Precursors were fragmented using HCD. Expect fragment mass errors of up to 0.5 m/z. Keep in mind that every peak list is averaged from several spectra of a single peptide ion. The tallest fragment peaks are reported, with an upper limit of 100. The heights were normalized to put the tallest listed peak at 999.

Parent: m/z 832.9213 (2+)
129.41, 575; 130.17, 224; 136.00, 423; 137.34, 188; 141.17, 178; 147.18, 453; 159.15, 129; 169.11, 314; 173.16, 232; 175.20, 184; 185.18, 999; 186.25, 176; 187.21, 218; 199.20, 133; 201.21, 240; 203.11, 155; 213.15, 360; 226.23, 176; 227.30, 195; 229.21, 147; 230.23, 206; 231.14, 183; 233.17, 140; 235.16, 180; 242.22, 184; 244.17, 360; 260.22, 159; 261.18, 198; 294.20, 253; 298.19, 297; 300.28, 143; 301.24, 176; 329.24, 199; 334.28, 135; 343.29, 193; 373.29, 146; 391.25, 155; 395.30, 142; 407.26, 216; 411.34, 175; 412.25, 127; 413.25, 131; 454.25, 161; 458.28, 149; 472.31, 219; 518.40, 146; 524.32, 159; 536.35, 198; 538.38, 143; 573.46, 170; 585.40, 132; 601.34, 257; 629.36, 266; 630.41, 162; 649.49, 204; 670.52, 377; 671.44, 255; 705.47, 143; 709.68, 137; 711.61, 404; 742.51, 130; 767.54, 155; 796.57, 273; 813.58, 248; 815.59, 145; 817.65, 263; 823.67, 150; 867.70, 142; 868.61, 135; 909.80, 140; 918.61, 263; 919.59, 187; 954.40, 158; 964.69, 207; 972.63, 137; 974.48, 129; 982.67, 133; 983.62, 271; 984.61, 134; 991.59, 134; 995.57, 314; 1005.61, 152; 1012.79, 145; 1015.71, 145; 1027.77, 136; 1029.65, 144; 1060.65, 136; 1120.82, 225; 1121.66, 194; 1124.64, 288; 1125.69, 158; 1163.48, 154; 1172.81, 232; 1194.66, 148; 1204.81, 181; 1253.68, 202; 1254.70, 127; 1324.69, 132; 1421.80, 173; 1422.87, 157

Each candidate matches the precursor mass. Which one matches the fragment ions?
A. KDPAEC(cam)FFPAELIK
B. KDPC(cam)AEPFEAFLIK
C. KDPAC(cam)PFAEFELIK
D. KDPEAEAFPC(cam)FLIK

A, i.e. KDPAEC(cam)FFPAELIK. The matched b and y ions number 16 for A, 10 for B, 11 for C and 11 for D.

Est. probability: 99%
Fragment ions: y1 at 147.18, y2 at 260.22, y3 at 373.29, y5 at 573.46, y6 at 670.52, y7 at 817.65, y8 at 964.69, y9 at 1124.64, y10 at 1253.68, y11 at 1324.69, y12 at 1421.80, y12++ at 711.61, b2 at 244.17, b4 at 412.25, b8 at 995.57, y2-H2O at 242.22, b2-H2O at 226.23, b4-NH3 at 395.30, b5-NH3 at 524.32, y9 isotope at 1125.69, y10 isotope at 1254.70, y12 isotope at 1422.87